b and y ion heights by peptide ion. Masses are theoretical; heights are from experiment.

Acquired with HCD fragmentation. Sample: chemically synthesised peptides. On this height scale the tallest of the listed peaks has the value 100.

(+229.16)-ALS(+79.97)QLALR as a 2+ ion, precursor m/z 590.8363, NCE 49
(175.119 100) y1+
(288.203 11) y2+
(301.207 52) b1+
(359.240 12) y3+
(414.291 22) b2+
(472.324 7) y4+
(600.383 5) y5+

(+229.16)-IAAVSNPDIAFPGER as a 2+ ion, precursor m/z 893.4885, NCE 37
(175.119 35) y1+
(304.162 2) y2+
(343.254 65) b1+
(361.183 2) y3+
(414.291 59) b2+
(458.236 43) y4+
(485.328 80) b3+
(584.397 49) b4+
(605.304 12) y5+
(671.429 26) b5+
(676.341 15) y6+
(785.472 40) b6+
(789.425 100) y7+
(882.525 3) b7+
(904.452 3) y8+
(997.552 37) b8+
(1001.505 31) y9+
(1110.636 8) b9+
(1115.548 9) y10+
(1181.673 10) b10+
(1202.580 32) y11+
(1301.648 16) y12+
(1328.741 6) b11+
(1372.686 18) y13+
(1443.723 38) y14+
(1611.858 4) b14+

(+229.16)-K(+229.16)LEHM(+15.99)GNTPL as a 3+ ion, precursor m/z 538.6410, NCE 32
(132.102 1) y1+
(229.155 100) y2+
(294.218 1) b1++
(330.202 7) y3+
(415.281 6) b3++
(483.810 27) b4++
(557.328 9) b5++
(585.839 6) b6++
(587.428 1) b1+
(642.860 40) b7++
(693.384 30) b8++
(829.555 2) b3+
(966.614 1) b4+

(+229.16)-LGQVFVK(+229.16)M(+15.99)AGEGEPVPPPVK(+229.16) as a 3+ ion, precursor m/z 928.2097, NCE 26
(383.755 40) y5++
(766.502 100) y5+
(911.003 100) b13++
(962.624 40) y7+
(1009.063 80) b15++

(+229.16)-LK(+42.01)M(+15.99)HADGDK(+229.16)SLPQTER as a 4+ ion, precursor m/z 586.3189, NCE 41
(175.119 71) y1+
(257.184 21) b2++
(304.162 7) y2+
(315.664 9) y5++
(330.701 6) b3++
(343.254 31) b1+
(399.231 19) b4++
(405.209 10) y3+
(434.749 3) b5++
(492.263 4) b6++
(504.946 2) b9+++
(513.360 100) b2+
(533.268 11) y4+
(533.957 5) b10+++
(561.627 12) y13+++
(571.652 5) b11+++
(594.351 58) y8++
(630.321 81) y5+
(646.689 3) b13+++
(651.864 4) y9++
(660.395 21) b3+
(680.375 81) y10++
(737.889 71) y11++
(743.405 15) y6+
(773.407 80) y12++
(800.432 2) b10++
(830.437 16) y7+
(841.937 8) y13++

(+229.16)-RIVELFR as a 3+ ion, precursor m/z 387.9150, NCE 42
(175.119 100) y1+
(193.639 48) b1++
(250.181 8) b2++
(299.716 16) b3++
(322.187 37) y2+
(364.237 61) b4++
(386.271 14) b1+
(420.779 4) b5++
(435.271 50) y3+
(499.355 2) b2+
(564.314 47) y4+
(598.424 4) b3+
(663.382 26) y5+
(727.466 15) b4+
(776.466 15) y6+

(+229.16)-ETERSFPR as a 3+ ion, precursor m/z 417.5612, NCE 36
(136.589 3) y2++
(175.119 100) y1+
(210.124 2) y3++
(272.172 73) y2+
(331.690 35) y5++
(359.213 50) b1+
(373.206 40) b4++
(396.212 9) y6++
(416.722 39) b5++
(419.240 21) y3+
(446.735 38) y7++
(460.260 39) b2+
(490.256 43) b6++
(506.272 78) y4+
(589.303 33) b3+
(832.436 6) b5+

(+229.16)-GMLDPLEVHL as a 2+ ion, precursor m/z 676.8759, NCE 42
(269.161 53) y2+
(287.192 8) b1+
(368.229 4) y3+
(418.232 20) b2+
(531.316 14) b3+
(646.343 100) b4+
(707.409 1) y6+
(743.396 8) b5+
(856.480 9) b6+
(985.523 14) b7+
(1084.591 1) b8+